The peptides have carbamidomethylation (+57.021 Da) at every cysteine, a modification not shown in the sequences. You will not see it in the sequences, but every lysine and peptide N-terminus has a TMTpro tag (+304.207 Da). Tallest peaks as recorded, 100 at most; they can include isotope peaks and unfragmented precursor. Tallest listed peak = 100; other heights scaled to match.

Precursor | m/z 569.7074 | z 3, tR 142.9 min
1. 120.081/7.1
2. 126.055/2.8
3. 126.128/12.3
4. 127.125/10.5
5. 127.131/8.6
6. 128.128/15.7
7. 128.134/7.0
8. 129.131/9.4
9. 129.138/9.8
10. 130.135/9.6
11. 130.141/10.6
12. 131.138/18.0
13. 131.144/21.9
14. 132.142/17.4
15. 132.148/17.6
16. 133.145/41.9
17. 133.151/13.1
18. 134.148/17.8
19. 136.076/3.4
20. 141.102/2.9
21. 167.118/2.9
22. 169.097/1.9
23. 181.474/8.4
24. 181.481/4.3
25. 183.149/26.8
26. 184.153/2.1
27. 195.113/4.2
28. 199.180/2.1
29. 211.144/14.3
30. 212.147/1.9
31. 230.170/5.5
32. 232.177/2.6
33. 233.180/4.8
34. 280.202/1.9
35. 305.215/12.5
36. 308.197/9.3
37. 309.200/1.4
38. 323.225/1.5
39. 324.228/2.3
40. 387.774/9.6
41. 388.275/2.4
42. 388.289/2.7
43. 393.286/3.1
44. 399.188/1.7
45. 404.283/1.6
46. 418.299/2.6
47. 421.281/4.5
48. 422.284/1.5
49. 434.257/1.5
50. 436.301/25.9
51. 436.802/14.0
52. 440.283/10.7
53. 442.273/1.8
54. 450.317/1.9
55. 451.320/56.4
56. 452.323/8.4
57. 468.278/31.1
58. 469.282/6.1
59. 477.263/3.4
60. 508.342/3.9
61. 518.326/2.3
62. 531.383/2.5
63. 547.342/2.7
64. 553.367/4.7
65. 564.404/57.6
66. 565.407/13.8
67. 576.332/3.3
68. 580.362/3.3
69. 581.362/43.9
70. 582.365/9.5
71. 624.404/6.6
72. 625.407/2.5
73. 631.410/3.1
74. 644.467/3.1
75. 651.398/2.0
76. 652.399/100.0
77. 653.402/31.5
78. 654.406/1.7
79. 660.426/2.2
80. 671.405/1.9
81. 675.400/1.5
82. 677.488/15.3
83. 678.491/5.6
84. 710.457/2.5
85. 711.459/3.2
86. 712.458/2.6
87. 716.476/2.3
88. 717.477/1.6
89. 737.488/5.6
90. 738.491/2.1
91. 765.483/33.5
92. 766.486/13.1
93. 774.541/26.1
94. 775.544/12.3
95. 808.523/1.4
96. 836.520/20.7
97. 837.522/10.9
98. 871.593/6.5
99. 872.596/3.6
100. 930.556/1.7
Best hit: YLAIAPPIIK
How sure: 99%
Modifications: only the fixed ones | Elemental formula: C71[13C]14H141N13[15N]4O18 | Explained intensity: 90% | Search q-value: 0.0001 | Measured neutral mass: 1706.100 Da | Order taken from the database: none
Fragment annotation:
mz,ion
126.13,reporter ion
127.13,reporter ion
127.13,reporter ion
128.13,reporter ion
128.13,reporter ion
129.13,reporter ion
129.14,reporter ion
130.14,reporter ion
130.14,reporter ion
131.14,reporter ion
131.14,reporter ion
132.14,reporter ion
132.15,reporter ion
133.15,reporter ion
133.15,reporter ion
134.15,reporter ion
136.08,Y immonium
141.10,internal AP-28
167.12,internal PP-28
169.10,internal AP
183.15,internal PI-28
184.15,internal PI-28 13C
195.11,internal PP
211.14,internal PI
212.15,internal PI 13C
305.22,tag ion
308.20,internal PPI
309.20,internal PPI 13C
324.23,internal PII
387.77,y4^2
388.28,y4^2 13C
421.28,internal PPII
422.28,internal PPII 13C
436.30,y5^2
436.80,y5^2 13C
440.28,a1
451.32,y1
452.32,y1 13C
468.28,b1
469.28,b1 13C
553.37,a2
564.40,y2
565.41,y2 13C
581.36,b2
582.37,b2 13C
624.40,a3
625.41,a3 13C
652.40,b3
653.40,b3 13C
654.41,b3 13C2
677.49,y3
678.49,y3 13C
737.49,a4
738.49,a4 13C
765.48,b4
766.49,b4 13C
774.54,y4
775.54,y4 13C
808.52,a5
836.52,b5
837.52,b5 13C
871.59,y5
872.60,y5 13C

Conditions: Organisms in this study: Homo sapiens and Mus musculus. Recorded for this sample: run type: fraction series; material: hippocampus; tmt channels: wild type and Crbn knockout mice (4 each); fraction: 14. Peptides were produced with trypsin as the protease. MS/MS on Orbitrap Eclipse, fragmentation by HCD.